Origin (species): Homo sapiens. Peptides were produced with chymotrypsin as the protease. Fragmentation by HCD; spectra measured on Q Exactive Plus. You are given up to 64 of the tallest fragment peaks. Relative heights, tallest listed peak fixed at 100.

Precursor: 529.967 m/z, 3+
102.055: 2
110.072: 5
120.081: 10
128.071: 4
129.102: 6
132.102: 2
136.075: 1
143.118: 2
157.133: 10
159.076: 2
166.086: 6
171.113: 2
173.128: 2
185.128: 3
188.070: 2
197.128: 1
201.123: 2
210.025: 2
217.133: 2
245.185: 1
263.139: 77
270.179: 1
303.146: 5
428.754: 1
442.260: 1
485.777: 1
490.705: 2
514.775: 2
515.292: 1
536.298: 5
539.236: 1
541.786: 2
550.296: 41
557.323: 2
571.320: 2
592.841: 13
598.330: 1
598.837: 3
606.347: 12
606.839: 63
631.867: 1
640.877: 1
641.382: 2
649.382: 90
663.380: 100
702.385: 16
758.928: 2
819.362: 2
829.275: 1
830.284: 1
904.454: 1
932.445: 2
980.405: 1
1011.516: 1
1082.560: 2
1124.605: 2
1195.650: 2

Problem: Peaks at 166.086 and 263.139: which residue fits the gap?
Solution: For a gap of 97.053, the match is proline (P), with residue mass 97.053.

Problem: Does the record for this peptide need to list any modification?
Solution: No.

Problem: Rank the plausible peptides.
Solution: ALGVERTRSELLPF
Estimated probability: 99%

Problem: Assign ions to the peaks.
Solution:
mz,ion
102.055,immonium E
120.081,immonium F
143.118,internal LG-CO
157.133,a2
166.086,y1
171.113,internal LG
185.128,b2
263.139,y2
270.179,internal LGV
442.260,b8^2
485.777,b9^2
541.786,b10-NH3^2
550.296,b10^2
598.330,b11-NH3^2
606.839,b11^2
663.380,b12^2
702.385,y12^2
758.928,y13^2
1082.560,b10-NH3
1195.650,b11-NH3

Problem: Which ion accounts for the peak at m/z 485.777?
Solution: m/z 485.777 = b9^2; the first 9 residues (ALGVERTRS), charge 2+.